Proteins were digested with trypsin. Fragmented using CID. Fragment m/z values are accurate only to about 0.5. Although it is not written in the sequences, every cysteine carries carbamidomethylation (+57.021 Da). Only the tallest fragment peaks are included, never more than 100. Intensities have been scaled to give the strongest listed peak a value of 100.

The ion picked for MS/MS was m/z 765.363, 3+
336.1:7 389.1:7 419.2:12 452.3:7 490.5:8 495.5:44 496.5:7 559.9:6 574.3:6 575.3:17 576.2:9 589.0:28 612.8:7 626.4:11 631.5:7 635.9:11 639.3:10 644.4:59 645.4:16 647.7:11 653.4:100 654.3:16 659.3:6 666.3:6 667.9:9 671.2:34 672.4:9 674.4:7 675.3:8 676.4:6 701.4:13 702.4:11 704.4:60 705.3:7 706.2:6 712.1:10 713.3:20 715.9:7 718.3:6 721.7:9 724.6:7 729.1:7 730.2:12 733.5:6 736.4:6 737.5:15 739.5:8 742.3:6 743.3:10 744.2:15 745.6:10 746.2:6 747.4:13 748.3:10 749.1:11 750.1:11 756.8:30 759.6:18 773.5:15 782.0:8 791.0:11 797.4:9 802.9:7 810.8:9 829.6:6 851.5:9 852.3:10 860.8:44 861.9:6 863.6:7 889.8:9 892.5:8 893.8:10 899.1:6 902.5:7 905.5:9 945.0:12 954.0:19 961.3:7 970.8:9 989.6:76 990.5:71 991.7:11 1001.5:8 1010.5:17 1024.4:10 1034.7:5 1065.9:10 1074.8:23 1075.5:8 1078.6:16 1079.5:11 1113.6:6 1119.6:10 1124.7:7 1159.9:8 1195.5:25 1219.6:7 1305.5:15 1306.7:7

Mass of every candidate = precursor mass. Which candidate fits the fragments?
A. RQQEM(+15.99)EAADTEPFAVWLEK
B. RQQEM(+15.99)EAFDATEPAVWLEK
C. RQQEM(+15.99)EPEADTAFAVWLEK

A (RQQEM(+15.99)EAADTEPFAVWLEK). Matched b and y fragment ions: 20 for A, 10 for B and 11 for C.

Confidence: 99%
Fragment assignments: 389.1: y3, 575.3: y4, 674.4: y5, 745.6: y6, 892.5: y7, 989.6: y8, 495.5: y8 2+, 559.9: y9 2+, 1219.6: y10, 667.9: y11 2+, 1075.5: b9, 589.0: b10 2+, 1305.5: b11, 653.4: b11 2+, 810.8: b14 2+, 860.8: b15 2+, 1074.8: b18 2+, 671.2: b5-H2O, 644.4: b11-H2O 2+, 851.5: b15-H2O 2+, 759.6: precursor-H2O 3+, 672.4: b5-H2O 13C